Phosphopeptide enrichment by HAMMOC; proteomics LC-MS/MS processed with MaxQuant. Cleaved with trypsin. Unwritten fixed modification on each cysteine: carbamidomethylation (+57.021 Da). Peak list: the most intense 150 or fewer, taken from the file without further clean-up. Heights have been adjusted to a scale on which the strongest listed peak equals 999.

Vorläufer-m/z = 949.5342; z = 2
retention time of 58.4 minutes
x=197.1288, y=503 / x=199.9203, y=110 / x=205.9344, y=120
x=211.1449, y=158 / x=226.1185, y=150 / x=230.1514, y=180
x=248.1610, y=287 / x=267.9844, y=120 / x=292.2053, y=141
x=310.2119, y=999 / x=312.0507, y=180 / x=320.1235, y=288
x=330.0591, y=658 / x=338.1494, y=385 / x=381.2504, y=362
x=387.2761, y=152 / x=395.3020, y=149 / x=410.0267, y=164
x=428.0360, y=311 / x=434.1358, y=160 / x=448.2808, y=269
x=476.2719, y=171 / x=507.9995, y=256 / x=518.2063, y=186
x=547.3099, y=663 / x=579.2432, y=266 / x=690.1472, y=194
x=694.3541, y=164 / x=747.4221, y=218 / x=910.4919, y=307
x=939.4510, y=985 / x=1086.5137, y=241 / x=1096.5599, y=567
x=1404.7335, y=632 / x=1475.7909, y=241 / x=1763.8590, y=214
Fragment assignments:
y2: 248.16
y4: 448.28
y15: 1404.73
y16: 1475.79
b2: 211.14
b3: 310.21
y2-18: 230.15
y15-17^2: 694.35
b3-18: 292.21
internal PVIA: 381.25
Top candidate: IPVIAGTGANATAEAISLTK
Probability: 90%
Elemental formula: C83H144N22O28
Monoisotopic mass: 1897.0520 Da
Mass error: +1.0 ppm
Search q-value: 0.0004
Measured neutral mass: 1897.054 Da